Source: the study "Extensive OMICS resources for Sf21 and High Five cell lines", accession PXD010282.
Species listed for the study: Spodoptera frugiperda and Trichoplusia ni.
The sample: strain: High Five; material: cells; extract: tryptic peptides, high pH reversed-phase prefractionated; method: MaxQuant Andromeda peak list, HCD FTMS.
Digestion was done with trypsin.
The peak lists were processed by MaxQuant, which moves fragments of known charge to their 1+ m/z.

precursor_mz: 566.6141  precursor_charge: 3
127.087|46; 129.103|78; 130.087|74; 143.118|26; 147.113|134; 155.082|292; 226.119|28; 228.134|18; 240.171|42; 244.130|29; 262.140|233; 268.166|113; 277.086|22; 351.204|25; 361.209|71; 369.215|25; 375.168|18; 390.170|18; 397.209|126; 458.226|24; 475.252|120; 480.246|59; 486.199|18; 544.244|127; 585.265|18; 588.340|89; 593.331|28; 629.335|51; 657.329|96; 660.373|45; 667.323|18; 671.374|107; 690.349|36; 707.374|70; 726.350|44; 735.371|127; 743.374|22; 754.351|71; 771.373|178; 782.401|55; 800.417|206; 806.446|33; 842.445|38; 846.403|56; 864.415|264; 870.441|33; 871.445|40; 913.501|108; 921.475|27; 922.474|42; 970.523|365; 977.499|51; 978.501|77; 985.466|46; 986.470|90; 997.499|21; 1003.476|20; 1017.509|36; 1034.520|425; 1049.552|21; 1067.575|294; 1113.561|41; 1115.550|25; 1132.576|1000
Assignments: y6 (660.373), b6 (667.323), y13-18^2 (726.350), y13^2 (735.371), y10-17 (1113.561)
Proposed sequence: DLAHMVNEQGTVLDR [60%]; else SLNELREKSSEYDK [5%]
More than one peptide fits the precursor and some of the fragments.
Precursor neutral mass: 1696.820 Da